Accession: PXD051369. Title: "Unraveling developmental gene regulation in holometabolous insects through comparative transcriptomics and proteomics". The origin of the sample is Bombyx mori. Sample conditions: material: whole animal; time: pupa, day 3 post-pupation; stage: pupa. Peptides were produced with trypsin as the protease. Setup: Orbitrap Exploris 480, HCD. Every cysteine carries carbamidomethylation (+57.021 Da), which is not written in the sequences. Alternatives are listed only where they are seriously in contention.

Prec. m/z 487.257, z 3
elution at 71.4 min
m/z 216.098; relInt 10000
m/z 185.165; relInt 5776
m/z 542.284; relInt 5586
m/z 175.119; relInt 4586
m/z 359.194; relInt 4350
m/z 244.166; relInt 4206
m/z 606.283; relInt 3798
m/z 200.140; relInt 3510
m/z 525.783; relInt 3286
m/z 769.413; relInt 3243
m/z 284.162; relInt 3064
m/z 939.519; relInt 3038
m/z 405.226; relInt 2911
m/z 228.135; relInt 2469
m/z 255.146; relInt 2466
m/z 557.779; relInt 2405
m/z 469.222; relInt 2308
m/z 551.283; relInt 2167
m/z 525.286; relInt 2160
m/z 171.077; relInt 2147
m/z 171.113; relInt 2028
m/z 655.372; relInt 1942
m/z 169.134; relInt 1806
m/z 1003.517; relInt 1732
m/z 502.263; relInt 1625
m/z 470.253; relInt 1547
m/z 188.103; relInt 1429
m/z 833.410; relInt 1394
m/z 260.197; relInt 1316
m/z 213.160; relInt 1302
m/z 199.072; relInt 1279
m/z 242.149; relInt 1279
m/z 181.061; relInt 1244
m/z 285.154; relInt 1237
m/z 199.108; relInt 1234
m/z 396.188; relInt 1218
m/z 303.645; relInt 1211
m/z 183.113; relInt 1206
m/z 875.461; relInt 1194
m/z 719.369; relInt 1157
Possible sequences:
1. TNIQGLNIHFM(+15.99)R [confident]
PTMs: oxidation on M11; Elemental formula: C63H102N20O18S; Matched intensity: 50%; Neutral mass: 1458.749 Da
Peak identities: [(216.098, "b2"), (542.284, "y4-64"), (175.119, "y1"), (606.283, "y4"), (769.413, "y6-64"), (939.519, "y8-64"), (405.226, "y3-64"), (557.779, "y9-17(2+)"), (469.222, "y3"), (655.372, "y5-64"), (1003.517, "y8"), (502.263, "y8(2+)"), (188.103, "a2"), (833.410, "y6"), (199.072, "b2-17"), (285.154, "int GLN"), (303.645, "y4(2+)"), (719.369, "y5")]